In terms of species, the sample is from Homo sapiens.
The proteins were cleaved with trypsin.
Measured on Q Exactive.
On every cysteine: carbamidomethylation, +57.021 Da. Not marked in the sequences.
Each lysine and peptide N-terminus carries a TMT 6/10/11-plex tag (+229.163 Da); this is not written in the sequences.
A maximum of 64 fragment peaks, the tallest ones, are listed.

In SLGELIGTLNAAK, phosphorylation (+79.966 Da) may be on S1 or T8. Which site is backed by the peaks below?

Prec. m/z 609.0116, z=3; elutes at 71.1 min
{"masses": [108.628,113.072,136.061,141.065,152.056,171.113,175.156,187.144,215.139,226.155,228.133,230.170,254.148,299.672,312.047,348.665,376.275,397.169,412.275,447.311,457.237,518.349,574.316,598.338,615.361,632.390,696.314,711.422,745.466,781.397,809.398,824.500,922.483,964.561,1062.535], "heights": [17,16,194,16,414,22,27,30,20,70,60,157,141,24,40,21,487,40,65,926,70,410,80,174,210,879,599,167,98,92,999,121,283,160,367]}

Answer: S1 (S[+79.9663]LGELIGTLNAAK). Compatible with b4 at 696.314, b5 at 809.398 and b6 at 922.483: S1. Not compatible: T8.

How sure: confident, 99%
Labelled peaks:
m/z 376.275: y1
m/z 447.311: y2
m/z 518.349: y3
m/z 632.390: y4
m/z 397.169: b1
m/z 696.314: b4
m/z 809.398: b5
m/z 922.483: b6
m/z 615.361: y4-NH3
m/z 412.275: b2-H3PO4
m/z 598.338: b4-H3PO4
m/z 711.422: b5-H3PO4
m/z 824.500: b6-H3PO4
m/z 1062.535: b8-H2O
m/z 171.113: internal LG
m/z 187.144: internal TL-CO
m/z 215.139: internal TL
m/z 228.133: internal LN
m/z 230.170: tag ion